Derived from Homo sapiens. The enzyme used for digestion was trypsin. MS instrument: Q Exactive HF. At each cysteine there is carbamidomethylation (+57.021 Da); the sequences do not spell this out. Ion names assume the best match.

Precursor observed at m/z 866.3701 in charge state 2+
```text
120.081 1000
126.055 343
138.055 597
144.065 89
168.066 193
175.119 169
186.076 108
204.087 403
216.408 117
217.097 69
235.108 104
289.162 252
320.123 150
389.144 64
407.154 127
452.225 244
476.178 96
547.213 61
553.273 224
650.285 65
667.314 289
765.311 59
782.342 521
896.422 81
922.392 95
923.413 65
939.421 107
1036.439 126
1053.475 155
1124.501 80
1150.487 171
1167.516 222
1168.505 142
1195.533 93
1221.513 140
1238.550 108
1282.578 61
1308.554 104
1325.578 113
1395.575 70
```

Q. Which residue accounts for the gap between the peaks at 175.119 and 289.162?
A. Peak-to-peak difference 114.043; matches asparagine (N), residue mass 114.043.

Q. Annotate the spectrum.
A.
175.119 → y1
289.162 → y2
452.225 → y3
553.273 → y4
667.314 → y5
782.342 → y6
939.421 → y7
1053.475 → y8
1167.516 → y9
1238.550 → y10
1325.578 → y11
320.123 → b3
407.154 → b4
650.285 → y5-NH3
765.311 → y6-NH3
922.392 → y7-NH3
1036.439 → y8-NH3
1150.487 → y9-NH3
1221.513 → y10-NH3
1308.554 → y11-NH3
1395.575 → y12-NH3
389.144 → b4-H2O
476.178 → b5-H2O
547.213 → b6-H2O
217.097 → internal FS-H2O
235.108 → internal FS
120.081 → imm(F)

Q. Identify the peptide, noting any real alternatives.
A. GDFSSANNR(+0.98)DNTYNR, probability 90%

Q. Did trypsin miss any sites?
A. No, none.

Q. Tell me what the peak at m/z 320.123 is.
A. m/z 320.123: b3, the first 3 residues (GDF), charge 1+.